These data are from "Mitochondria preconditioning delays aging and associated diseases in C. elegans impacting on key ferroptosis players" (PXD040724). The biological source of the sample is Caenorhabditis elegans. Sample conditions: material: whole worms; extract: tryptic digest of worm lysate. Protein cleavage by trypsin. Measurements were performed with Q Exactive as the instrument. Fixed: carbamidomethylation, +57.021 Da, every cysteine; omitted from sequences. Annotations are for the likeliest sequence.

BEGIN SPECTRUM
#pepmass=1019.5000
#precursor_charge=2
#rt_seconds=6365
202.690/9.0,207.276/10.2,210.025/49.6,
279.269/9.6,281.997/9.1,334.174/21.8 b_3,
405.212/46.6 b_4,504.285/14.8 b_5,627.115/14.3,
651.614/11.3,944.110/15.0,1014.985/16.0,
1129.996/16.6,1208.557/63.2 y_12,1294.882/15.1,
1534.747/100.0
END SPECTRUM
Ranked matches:
1. GYIAVPTQPPASMSEYAAGK - about even, 60%
Observed mass: 2036.985 Da